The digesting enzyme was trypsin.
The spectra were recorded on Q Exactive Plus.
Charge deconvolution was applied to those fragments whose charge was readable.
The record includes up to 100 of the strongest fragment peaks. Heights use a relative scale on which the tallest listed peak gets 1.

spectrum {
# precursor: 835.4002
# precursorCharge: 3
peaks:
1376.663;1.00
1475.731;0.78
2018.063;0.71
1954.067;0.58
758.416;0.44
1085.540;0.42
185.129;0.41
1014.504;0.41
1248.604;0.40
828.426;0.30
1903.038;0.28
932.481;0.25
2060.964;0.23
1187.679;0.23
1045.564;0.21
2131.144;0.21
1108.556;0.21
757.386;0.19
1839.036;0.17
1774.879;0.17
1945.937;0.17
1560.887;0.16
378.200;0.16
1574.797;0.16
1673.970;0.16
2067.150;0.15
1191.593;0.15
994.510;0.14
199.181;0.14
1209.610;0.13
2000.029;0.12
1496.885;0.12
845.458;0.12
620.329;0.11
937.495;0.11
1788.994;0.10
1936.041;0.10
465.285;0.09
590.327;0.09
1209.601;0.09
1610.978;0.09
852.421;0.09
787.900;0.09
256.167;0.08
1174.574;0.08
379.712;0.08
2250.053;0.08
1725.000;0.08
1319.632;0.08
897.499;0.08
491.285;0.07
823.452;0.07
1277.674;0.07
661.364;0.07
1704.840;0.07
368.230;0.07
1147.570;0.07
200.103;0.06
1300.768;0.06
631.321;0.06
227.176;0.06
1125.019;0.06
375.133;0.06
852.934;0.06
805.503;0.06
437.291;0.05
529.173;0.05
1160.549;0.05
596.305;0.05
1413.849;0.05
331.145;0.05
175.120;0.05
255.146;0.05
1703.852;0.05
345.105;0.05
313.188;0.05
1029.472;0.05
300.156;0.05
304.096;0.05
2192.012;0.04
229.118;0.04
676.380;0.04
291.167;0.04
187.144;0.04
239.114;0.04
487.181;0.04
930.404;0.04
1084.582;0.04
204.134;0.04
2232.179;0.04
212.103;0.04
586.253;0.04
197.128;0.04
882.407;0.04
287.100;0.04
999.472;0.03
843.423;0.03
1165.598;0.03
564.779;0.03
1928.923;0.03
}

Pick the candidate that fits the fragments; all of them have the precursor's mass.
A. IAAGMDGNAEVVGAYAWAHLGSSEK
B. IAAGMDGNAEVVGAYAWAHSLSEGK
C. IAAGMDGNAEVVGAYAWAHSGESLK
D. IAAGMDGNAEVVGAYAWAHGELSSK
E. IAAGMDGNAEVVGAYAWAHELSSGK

Which one? E, IAAGMDGNAEVVGAYAWAHELSSGK.

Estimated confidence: 99%
Interpreted peaks: 185.129 b2 | 200.103 internal AAG | 204.134 y2 | 229.118 internal EV | 256.167 b3 | 287.100 internal DGN | 291.167 y3 | 300.156 internal AEV | 304.096 internal GMD | 313.188 b4 | 331.145 internal AAGM | 375.133 internal AGMD | 378.200 y4 | 491.285 y5 | 620.329 y6 | 757.386 y7 | 787.900 y15(2+) | 828.426 y8 | 843.423 y16-18(2+) | 852.421 y16(2+) | 930.404 b10 | 1014.504 y9 | 1029.472 b11 | 1085.540 y10 | 1125.019 y22(2+) | 1160.549 y23(2+) | 1248.604 y11 | 1319.632 y12 | 1376.663 y13 | 1475.731 y14 | 1574.797 y15 | 1703.852 y16 | 1774.879 y17 | 1928.923 y19-17 | 1945.937 y19 | 2060.964 y20 | 2192.012 y21